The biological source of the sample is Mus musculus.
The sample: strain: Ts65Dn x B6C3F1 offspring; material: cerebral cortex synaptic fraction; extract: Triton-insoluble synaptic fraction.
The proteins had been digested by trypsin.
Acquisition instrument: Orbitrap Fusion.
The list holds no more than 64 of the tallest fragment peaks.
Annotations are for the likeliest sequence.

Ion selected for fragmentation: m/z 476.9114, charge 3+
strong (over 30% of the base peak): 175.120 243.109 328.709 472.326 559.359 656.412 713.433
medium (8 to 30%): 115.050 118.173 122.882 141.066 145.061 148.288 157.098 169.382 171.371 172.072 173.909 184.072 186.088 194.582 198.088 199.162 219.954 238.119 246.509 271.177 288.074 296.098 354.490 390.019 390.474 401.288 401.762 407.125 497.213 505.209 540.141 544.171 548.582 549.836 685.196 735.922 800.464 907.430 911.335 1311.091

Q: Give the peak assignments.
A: 115.050 [int. GG]; 145.061 [int. GS]; 172.072 [int. GGG]; 175.120 [y1]; 186.088 [b3]; 243.109 [b4]; 271.177 [y2-17]; 328.709 [y6^2]; 401.288 [y3]; 472.326 [y4]; 497.213 [b8-18]; 559.359 [y5]; 656.412 [y6]; 713.433 [y7]; 800.464 [y8]

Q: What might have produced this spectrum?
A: AGGGAGGSGGSGPSAILR, probability 0.99

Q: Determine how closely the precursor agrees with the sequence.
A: The theoretical value, m/z 476.9112, yields a relative error of +0.5 ppm.

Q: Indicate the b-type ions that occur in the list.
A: b3 and b4.

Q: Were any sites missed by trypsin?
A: It has none.